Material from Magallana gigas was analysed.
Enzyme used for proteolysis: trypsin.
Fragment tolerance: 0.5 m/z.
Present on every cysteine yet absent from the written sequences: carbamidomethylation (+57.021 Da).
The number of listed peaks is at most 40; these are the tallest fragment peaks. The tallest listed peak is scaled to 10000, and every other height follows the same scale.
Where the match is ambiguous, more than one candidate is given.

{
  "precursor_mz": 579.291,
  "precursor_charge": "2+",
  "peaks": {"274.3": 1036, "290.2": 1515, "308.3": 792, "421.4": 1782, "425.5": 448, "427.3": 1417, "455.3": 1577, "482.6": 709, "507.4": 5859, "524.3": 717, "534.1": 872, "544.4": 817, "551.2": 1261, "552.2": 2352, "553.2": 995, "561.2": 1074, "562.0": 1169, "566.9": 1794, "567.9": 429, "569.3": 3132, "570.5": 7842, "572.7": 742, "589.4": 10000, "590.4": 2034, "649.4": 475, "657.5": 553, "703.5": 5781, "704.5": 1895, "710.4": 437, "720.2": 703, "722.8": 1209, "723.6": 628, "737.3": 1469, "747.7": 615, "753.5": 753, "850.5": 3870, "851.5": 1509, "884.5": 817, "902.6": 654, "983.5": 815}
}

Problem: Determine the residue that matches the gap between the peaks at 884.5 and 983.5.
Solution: Gap: 99.0 | Match: valine (V) | Residue mass: 99.1

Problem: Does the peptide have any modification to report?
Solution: None.

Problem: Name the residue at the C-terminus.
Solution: The residue is arginine (R).

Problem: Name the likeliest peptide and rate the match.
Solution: GSYFNPAFVR
Match probability: 99%

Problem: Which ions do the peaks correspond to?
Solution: 274.3 is y2 | 421.4 is y3 | 589.4 is y5 | 703.5 is y6 | 850.5 is y7 | 507.4 is y8++ | 308.3 is b3 | 455.3 is b4 | 569.3 is b5 | 737.3 is b7 | 884.5 is b8 | 983.5 is b9 | 290.2 is b3-H2O | 552.2 is b5-NH3 | 649.4 is b6-NH3 | 427.3 is a4 | 551.2 is b5-H2O or y9++ | 570.5 is prec-H2O++ | 553.2 is b5-NH3 M+1 | 590.4 is y5 M+1 | 704.5 is y6 M+1 | 851.5 is y7 M+1

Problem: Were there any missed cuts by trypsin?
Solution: Zero.